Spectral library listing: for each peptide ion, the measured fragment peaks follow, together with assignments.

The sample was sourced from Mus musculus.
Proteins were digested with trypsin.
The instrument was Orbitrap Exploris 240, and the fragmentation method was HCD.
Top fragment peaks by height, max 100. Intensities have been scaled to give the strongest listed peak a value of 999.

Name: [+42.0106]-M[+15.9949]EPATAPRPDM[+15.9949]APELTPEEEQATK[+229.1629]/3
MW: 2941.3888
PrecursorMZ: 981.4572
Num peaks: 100
138.0531 93
145.0950 44 internal-AT-CO
162.0560 48 a1
169.0948 142 internal-PA
173.0896 48 internal-AT
190.0503 914 b1
199.1047 341 internal-TP
204.0835 50
209.0894 56 internal-EP-H2O
215.1359 48 internal-LT
226.1151 65
227.0993 679 internal-EP
230.1668 367 tag ion
241.0782 90 internal-EE-H2O
252.1306 261 internal-PAT-H2O
255.0937 197 b2-CH4SO
259.0881 76 internal-EE
270.1405 118 internal-PAT
319.0915 148 b2
323.1662 105
328.1443 65 internal-TPE
340.1810 138 internal-PEL
356.1395 289 internal-PEE
363.1608 131
376.2699 579 y1
381.1710 65
388.1271 46 internal-EEE
416.1427 56 b3
423.2169 61
441.2269 66 internal-PELT
457.1863 89 internal-TPEE
466.2334 65 internal-PRPD
467.1693 72
477.3162 919 y2
485.1813 199 internal-PEEE
502.2072 66
548.3521 742 y3
570.2142 88 b5-H2O
572.2888 57
580.7949 144 y8++
613.2342 75 internal-PEEEQ
613.2706 43 internal-PRPDM[+15.9949]
625.7863 125
658.3989 73 y4-H2O
659.3842 115 y4-NH3
676.4072 512 y4
681.4011 44
684.3018 48 internal-PRPDM[+15.9949]A
787.4374 102 y5-H2O
805.4484 393 y5
806.3999 104
846.3953 80
848.4124 55 b8-CH4SO
882.4011 63
910.3956 165
912.4085 51 b8
916.4788 74 y6-H2O
934.4911 375 y6
953.4359 54
996.4765 106
1006.4623 66
1018.4796 45
1024.4727 104
1032.5063 52
1043.5265 47
1060.4941 134 b10-CH4SO
1063.5299 151 y7
1094.5100 51
1106.5094 44
1110.5513 77
1124.4744 65
1125.4948 59
1135.4978 65
1142.5707 122
1153.5159 54
1160.5796 999 y8
1186.5668 211
1217.5927 44
1250.5608 229
1258.6267 44
1261.6293 115 y9
1279.5630 68
1280.6405 59
1314.5619 58 a12
1315.5823 51
1342.5616 82 b12
1356.6906 50 y10-H2O
1357.6987 50 y10-H2O isotope
1372.6978 55
1373.7198 47
1440.6541 73
1501.7390 44
1504.6433 65 b14-CH4SO
1505.6508 68 b14-CH4SO isotope
1568.6591 57 b14
1626.7874 108
1654.7827 64
1675.7664 54
1690.7905 57
1718.7819 45 b16-CH4SO
Est. probability: 99%

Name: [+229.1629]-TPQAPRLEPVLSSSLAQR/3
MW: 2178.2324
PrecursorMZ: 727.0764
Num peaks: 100
110.0698 332
112.0854 97 imm R-NH3
115.0850 105
116.0689 58
120.0791 127
136.0737 55
158.0901 112 y1-NH3
169.1310 132 internal-PV-CO
173.1468 60
175.1163 564 y1
176.1572 124
188.1564 60
197.1255 98 internal-PV
200.1000 105 internal-QA
201.1202 64 internal-LS
226.1152 186 internal-PQ
228.0999 61
230.1667 557 tag ion
237.1311 228
248.1767 149
268.1359 60
269.1206 110
286.1465 167 y2-NH3
287.1871 126
297.1511 92 internal-PQA
303.1722 73 y2
303.2182 282 a1
308.1670 50
310.2075 50 internal-PVL
331.2127 483 b1
340.1565 84
350.2130 75
357.1848 87 y3-NH3
374.2083 71 y3
376.2704 100
426.7593 69
440.7567 216 b6++
473.3217 56
479.2527 75
483.3005 63
539.7925 49
544.3200 98
547.8210 300
556.3200 260 b3
561.8188 468 b8++
574.3222 85 y5
599.3642 98 a4
610.3400 71 b9++
627.3566 486 b4
645.8807 134
659.8771 337 b10++
661.3518 141 y6
712.4017 137
712.7314 211
716.4180 209 b11++
721.0685 87 precursor-H2O+++
739.3586 63
748.3815 390 y7
759.9347 122 b12++
764.4282 67
776.9319 84 y14++
789.4520 54
792.4210 91
794.4449 139 b13-H2O++
803.4483 191 b13++
812.4495 99 y15++
832.9666 138
837.9581 275 b14-H2O++
846.9639 332 b14++
861.4649 396 y8
863.4797 202 b6-NH3
889.5065 49
890.4676 48
894.4974 70 b15-H2O++
903.5047 108 b15++
915.9963 51 y17-H2O++
916.4927 102 y17-NH3++
925.0025 902 y17++
939.0209 93 b16++
941.5182 51
953.5143 85
960.5329 151 y9
975.5259 92
976.5586 82 b7-NH3
988.5373 60
989.5331 76
994.0264 55
997.0370 49
1002.5395 83
1003.0397 140
1011.0439 306
1011.5441 723
1039.5726 73 y10-H2O
1057.5818 999 y10
1105.6041 141 b8-NH3
1186.6229 172 y11
1299.7050 208 y12
1518.8340 60
1535.8315 150 y14-NH3
1606.8766 60 y15-NH3
Est. probability: 99%